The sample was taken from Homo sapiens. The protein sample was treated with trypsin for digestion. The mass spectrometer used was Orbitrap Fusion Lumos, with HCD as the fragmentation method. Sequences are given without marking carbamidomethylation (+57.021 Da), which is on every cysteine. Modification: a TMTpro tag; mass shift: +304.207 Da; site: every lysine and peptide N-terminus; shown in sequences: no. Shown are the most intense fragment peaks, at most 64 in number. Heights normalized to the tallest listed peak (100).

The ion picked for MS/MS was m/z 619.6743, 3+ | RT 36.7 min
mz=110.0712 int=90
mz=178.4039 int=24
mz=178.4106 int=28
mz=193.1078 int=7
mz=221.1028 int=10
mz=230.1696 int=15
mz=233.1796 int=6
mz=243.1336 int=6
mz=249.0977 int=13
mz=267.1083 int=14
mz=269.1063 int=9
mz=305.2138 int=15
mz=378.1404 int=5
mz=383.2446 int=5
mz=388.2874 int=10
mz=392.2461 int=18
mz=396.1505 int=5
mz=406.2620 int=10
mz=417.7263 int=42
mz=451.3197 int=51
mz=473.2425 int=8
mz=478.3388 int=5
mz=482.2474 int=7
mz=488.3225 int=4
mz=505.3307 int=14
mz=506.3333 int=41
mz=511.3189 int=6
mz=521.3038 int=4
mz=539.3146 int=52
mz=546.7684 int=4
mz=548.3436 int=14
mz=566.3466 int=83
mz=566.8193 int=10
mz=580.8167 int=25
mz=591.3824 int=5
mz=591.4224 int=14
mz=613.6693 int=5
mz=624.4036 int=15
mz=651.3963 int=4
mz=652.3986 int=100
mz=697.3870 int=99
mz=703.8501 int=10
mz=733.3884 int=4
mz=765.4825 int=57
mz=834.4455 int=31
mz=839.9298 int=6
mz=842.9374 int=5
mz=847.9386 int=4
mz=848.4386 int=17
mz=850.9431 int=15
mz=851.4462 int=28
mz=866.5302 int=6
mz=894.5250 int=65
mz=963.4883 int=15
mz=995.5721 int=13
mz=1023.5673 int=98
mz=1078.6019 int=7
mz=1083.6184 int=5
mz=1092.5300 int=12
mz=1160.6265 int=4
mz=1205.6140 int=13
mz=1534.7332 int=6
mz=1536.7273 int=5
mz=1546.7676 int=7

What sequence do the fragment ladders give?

Neutral mass 1856.001 Da (precursor m/z 619.6743, 3+).

From a start of water plus a proton (19.018), the y ions read from the C-terminal end:
y1 451.3197: +432.3019 = K(+304.21)
y2 566.3466: +115.0269 = D
y3 697.3870: +131.0404 = M
y4 834.4455: +137.0585 = H
y5 963.4883: +129.0428 = E
y6 1092.5300: +129.0417 = E
y7 1205.6140: +113.0840 = L/I
Step from the last y ion to MH+: 651.39 = an unassigned stretch

b ladder as read from the N-terminus, with a proton (1.007) as the base:
b1 392.2461: +391.2388 = S with the terminal +304.21
b2 539.3146: +147.0685 = F
b3 652.3986: +113.0840 = L/I
b4 765.4825: +113.0839 = L/I
b5 894.5250: +129.0425 = E
b6 1023.5673: +129.0423 = E
b7 1160.6265: +137.0592 = H
From the last b ion to the whole peptide (MH+, less water): 678.37 = an unassigned stretch

It matches SFILEEHMDK, which is 1856.000 Da by calculation. The ladders do not distinguish L from I.

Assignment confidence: confident
Fragment ions: 110.0712: immonium H | 243.1336: internal LE | 249.0977: internal EH-H2O | 267.1083: internal EH | 269.1063: internal HM | 305.2138: whole tag | 378.1404: internal EEH-H2O | 392.2461: b(1)+ | 396.1505: internal EEH | 417.7263: y(4)++ | 451.3197: y(1)+ | 473.2425: y(5)-H2O++ | 482.2474: y(5)++ | 511.3189: a(2)+ | 521.3038: b(2)-H2O+ | 539.3146: b(2)+ | 546.7684: y(6)++ | 566.3466: y(2)+ | 580.8167: b(7)++ | 613.6693: precursor-H2O+++ | 624.4036: a(3)+ | 652.3986: b(3)+ | 697.3870: y(3)+ | 703.8501: b(9)++ | 733.3884: y(9)++ | 765.4825: b(4)+ | 834.4455: y(4)+ | 866.5302: a(5)+ | 894.5250: b(5)+ | 963.4883: y(5)+ | 995.5721: a(6)+ | 1023.5673: b(6)+ | 1092.5300: y(6)+ | 1160.6265: b(7)+ | 1205.6140: y(7)+